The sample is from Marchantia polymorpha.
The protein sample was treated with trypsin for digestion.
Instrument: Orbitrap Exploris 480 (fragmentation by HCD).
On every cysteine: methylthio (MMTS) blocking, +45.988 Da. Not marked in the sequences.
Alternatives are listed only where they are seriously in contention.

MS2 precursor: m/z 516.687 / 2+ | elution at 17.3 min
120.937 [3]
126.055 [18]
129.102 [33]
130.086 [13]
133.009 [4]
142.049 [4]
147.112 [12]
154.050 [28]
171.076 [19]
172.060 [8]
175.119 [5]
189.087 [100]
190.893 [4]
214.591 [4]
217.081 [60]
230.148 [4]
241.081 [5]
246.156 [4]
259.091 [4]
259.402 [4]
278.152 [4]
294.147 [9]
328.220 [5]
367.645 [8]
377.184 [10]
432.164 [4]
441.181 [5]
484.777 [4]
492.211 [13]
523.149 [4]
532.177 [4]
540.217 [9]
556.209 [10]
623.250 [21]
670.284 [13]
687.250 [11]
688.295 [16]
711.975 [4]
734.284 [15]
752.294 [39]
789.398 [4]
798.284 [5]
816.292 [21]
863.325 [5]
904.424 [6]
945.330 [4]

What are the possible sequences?
SEEMDM(ox)M(ox)K 95%

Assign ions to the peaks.
y1 147.112 | y2 294.147 | y3 441.181 | y4 556.209 | y5 687.250 | y6 816.292 | y7 945.330 | b2 217.081 | y1-H2O 129.102 | y1-NH3 130.086 | y2-CH4SO 230.148 | y3-CH4SO 377.184 | y4-CH4SO 492.211 | y5-CH4SO 623.250 | y6-CH4SO 752.294 | y6-H2O 798.284 | a2 189.087 | internal EE-H2O 241.081 | internal EE 259.091 | internal EMDM(ox) 523.149

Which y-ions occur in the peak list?
y1, y2, y3, y4, y5, y6 and y7.

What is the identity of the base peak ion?
Ion a2 is the peak at m/z 189.087: the first 2 residues (SE), charge 1+, minus CO.